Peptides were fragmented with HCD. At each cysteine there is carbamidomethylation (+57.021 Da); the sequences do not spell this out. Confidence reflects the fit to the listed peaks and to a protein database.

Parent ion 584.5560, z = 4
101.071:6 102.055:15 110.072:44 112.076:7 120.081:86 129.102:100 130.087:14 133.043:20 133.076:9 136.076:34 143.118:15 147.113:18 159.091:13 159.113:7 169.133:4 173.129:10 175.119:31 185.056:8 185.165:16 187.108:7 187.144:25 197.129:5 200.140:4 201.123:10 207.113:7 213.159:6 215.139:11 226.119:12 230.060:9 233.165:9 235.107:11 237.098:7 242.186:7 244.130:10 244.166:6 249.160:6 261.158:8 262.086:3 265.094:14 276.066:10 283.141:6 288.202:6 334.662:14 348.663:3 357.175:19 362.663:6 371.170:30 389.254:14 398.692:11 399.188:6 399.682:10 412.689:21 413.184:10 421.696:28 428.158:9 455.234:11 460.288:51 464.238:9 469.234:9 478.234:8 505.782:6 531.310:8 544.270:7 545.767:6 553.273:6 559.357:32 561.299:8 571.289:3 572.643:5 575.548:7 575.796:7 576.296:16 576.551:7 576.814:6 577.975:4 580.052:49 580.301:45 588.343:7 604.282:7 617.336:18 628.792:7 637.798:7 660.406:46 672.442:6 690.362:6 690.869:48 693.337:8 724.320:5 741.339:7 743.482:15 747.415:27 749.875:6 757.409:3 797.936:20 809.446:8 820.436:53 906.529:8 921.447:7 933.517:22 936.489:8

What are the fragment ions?
y1 (175.12), y2 (288.20), y3 (389.25), y4 (460.29), y5 (559.36), y6 (660.41), y7 (820.44), y8 (933.52), y9^2 (531.31), y11^2 (617.34), y12^2 (690.87), y13^2 (747.42), y14^2 (797.94), y15^3 (577.98), b2 (276.07), b5 (604.28), b6 (741.34), b6^2 (371.17), b7^2 (421.70), b8^2 (478.23), b11^2 (637.80), b4-H2O^2 (237.10), b6-NH3 (724.32), b6-NH3^2 (362.66), b7-H2O^2 (412.69), b7-NH3^2 (413.18), b8-H2O^2 (469.23), b11-H2O^2 (628.79), b12-NH3^2 (693.34), b13-NH3^2 (749.88), a1 (133.04), parent-H2O^4 (580.05), parent-NH3^4 (580.30), int SL-CO (173.13), int TL-CO (187.14), int TL-H2O (197.13), int SL (201.12), int TL (215.14), int LF-CO (233.17), int KL (242.19), int DK (244.13), int LF (261.16), int CT (262.09), immonium H (110.07), immonium F (120.08)

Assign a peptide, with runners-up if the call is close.
CDKSLHTLFGDKLCTVATLR
Est. probability: 99%
Competing matches: n/a

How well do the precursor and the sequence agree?
The calculated m/z equals 584.5529; accordingly, the error equals +5.3 ppm.

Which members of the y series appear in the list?
y1, y2, y3, y4, y5, y6, y7, y8, y9, y11, y12, y13, y14 and y15.

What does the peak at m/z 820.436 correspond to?
Identity of m/z 820.436: y7 - the last 7 residues (CTVATLR), charge 1+.